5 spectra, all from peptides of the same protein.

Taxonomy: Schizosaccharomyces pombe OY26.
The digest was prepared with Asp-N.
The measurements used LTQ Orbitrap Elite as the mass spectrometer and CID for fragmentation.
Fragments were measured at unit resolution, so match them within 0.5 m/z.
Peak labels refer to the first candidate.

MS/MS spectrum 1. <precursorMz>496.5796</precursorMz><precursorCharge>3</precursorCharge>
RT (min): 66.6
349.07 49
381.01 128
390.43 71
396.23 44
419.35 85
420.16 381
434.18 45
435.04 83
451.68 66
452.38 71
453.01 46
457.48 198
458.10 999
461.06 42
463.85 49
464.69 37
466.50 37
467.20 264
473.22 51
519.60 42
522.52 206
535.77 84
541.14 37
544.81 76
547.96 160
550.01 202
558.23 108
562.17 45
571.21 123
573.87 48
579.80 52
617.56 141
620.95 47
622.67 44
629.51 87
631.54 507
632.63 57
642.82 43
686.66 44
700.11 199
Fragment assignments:
b10²⁺: 631.54
y10³⁺: 420.16
b11³⁺: 467.20
y8²⁺: 522.52
b9²⁺: 550.01
b11²⁺ or b6: 700.11
y10²⁺: 629.51
y9²⁺: 579.80
First choice: DDVDRVLREYHA, 99%

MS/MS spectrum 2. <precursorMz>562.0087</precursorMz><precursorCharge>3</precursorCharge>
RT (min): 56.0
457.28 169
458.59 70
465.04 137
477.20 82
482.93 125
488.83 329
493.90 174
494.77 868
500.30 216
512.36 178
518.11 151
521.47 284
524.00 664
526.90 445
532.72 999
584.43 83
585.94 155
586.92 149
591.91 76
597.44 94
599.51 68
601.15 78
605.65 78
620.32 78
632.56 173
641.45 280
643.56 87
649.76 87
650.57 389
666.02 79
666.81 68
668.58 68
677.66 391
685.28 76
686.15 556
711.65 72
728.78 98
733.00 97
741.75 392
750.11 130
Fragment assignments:
b14³⁺: 532.72
b13³⁺: 494.77
y14³⁺: 524.00
b13²⁺: 741.75
b12²⁺: 677.66
y9²⁺: 521.47
y10²⁺: 585.94
y8²⁺: 465.04
First choice: DAQAKELTVRIKKLA, 99%

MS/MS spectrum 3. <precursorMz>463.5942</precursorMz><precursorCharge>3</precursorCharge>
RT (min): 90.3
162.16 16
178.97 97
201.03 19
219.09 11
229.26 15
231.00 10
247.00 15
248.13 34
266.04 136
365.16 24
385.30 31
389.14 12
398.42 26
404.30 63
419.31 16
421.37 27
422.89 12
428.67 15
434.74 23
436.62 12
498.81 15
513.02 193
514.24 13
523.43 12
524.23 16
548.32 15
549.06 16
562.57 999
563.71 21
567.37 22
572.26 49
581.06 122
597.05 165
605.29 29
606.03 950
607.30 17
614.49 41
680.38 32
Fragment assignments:
b10²⁺: 562.57
b11²⁺: 606.03
b9²⁺: 513.02
b11-H2O²⁺: 597.05
y2: 266.04
y10²⁺: 581.06
y1: 178.97
y2-H2O: 248.13
y3: 365.16
b7²⁺: 434.74
First choice: DLIRTLRGVVSC[+57.0215], 99%

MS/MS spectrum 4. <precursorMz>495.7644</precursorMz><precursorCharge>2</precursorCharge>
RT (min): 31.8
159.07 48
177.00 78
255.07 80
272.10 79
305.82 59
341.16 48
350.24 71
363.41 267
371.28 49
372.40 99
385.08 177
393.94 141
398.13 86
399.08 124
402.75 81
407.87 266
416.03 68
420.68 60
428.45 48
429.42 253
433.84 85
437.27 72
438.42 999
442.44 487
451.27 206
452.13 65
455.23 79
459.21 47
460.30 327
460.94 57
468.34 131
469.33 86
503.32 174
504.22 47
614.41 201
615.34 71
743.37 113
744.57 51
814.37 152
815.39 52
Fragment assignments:
y8²⁺: 438.42
b7²⁺: 407.87
y8-H2O²⁺: 429.42
b8²⁺: 451.27
b5: 614.41
b3: 385.08
b7: 814.37
b6: 743.37
b6²⁺: 372.40
b2-NH3: 255.07
b2: 272.10
y2: 177.00
b5+i: 615.34
b7+i: 815.39
y2-H2O: 159.07
First choice: DRITKEASA, 99%

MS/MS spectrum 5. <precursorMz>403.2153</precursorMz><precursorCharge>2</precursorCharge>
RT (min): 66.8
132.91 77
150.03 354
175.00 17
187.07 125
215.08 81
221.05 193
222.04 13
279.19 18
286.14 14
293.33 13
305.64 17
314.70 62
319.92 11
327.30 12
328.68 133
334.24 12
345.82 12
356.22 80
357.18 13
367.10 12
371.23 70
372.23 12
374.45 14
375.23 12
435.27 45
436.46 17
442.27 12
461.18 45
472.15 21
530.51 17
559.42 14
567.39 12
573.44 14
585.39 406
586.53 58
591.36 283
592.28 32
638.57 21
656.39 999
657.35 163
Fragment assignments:
b6: 656.39
b5: 585.39
y1: 150.03
y5: 591.36
y2: 221.05
b6+i: 657.35
b6²⁺: 328.68
a2: 187.07
b2: 215.08
b3: 371.23
b5+i: 586.53
y4: 435.27
y5+i: 592.28
b4: 472.15
y4+i: 436.46
b3+i: 372.23
First choice: DVRTLAM, 99%

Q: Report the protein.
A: Homocitrate synthase, mitochondrial (lys4, Q9Y823).

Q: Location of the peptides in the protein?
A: DLIRTLRGVVSC (208-219), DAQAKELTVRIKKLA (371-385), DVRTLAM (386-392), DDVDRVLREYHA (393-404), DRITKEASA (410-418).

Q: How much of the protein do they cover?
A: Covered residues: 55/418 (13%).